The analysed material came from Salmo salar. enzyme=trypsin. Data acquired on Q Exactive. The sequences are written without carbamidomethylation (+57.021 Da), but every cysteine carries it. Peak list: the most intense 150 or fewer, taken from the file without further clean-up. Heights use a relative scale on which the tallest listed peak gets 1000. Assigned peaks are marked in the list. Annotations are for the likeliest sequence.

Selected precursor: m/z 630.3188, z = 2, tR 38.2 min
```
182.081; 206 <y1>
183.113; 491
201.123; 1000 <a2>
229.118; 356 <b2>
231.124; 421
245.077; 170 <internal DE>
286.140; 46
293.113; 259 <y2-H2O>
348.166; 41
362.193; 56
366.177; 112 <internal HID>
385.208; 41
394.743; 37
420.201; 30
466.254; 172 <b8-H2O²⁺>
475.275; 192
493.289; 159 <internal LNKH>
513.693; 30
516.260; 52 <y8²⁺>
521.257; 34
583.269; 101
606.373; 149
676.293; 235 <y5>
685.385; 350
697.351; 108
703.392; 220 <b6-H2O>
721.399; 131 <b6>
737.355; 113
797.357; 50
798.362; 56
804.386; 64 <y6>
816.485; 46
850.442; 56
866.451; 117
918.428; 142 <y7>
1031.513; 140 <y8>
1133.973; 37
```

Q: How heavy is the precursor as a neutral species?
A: Taking the proton mass 1.00728 off the m/z and then multiplying by 2 gives 1258.623 Da.

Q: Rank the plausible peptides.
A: EVLNKHIDEY
Estimated probability: 0.99

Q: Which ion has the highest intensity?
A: The ion a2 accounts for m/z 201.123: the first 2 residues (EV), charge 1+, minus CO.

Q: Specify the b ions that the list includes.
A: b2 and b6.

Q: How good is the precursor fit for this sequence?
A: The error is +2.9 ppm, given a calculated m/z of 630.3170.

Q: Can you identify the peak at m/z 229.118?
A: m/z 229.118 represents b2, namely the first 2 residues (EV), charge 1+.